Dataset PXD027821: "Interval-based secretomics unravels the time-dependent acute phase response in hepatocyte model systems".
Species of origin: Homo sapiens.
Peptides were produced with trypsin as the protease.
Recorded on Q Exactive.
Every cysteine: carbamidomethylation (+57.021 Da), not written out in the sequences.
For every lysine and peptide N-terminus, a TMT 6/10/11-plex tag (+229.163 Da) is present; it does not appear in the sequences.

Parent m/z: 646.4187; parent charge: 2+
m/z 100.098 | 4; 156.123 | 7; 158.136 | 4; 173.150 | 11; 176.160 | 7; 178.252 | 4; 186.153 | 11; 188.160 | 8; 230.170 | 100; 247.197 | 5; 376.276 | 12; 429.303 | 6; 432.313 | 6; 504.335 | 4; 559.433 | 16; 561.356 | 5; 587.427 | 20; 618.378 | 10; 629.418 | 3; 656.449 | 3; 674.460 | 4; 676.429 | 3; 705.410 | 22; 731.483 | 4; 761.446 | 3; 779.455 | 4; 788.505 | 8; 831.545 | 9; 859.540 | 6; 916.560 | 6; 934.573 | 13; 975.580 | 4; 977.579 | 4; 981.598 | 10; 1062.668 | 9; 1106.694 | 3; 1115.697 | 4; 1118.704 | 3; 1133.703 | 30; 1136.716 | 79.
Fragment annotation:
376.276 → y1
504.335 → y3
561.356 → y4
618.378 → y5
705.410 → y6
587.427 → b1
674.460 → b2
731.483 → b3
788.505 → b4
859.540 → b5
916.560 → b6
656.449 → b2-H2O
559.433 → a1
831.545 → a5
230.170 → intact tag
Putative peptide: KSGGAGK
Certainty: 99%
Mods: only the fixed ones
Formula: C48[13C]12H105N12[15N]3O15
Mass error: +0.0 ppm
Matched intensity: 48%
Cleavages seen: 6 of 6
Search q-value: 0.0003
Protein: Elongation factor 1-alpha 2 (EEF1A2, Q05639)
Residues: 444-450
Observed mass: 1290.823 Da